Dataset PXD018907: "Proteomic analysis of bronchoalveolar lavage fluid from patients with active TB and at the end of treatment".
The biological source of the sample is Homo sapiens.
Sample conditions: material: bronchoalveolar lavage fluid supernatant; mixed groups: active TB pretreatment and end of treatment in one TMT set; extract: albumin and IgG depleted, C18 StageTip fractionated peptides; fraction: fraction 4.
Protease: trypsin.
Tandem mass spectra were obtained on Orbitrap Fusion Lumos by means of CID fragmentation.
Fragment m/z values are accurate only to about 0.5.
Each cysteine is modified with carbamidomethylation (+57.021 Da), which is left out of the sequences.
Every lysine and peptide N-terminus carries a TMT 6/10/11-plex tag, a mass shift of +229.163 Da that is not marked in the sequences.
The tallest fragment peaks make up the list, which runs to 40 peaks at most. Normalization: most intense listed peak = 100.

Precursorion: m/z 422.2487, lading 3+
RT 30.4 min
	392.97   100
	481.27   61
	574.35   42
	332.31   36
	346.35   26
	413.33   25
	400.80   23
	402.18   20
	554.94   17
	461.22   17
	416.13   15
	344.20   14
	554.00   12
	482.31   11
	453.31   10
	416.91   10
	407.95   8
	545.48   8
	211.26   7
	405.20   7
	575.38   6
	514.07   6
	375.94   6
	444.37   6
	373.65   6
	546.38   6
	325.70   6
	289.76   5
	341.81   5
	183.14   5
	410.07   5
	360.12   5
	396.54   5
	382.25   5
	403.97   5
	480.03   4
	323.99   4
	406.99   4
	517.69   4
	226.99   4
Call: NHPLLTGQR
ID confidence: 0.99
Molecular formula: C52[13C]4H94N17[15N]O15 | Calculated monoisotopic mass: 1263.7251 Da | Mass error: -0.6 ppm | Cleavages seen: 3 of 8 | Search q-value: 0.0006 | From protein: V-type proton ATPase catalytic subunit A (ATP6V1A, P38606) | Residues: 224-232 | Organism: Homo sapiens | Cleavage: one end was not made by the enzyme | Order not fixed by the main ion series: N1-H2, P3-L4, L5-T6, G7-R9
What each peak is:
360.12: y3 +GQR
574.35: y5 +LT
392.97: y7++ +PL
481.27: b2 +NH
346.35: b4++ +PL
344.20: b1 or y6++
453.31: b6++ or a2
461.22: y4 or y8++
482.31: b2 isotope
575.38: y5 isotope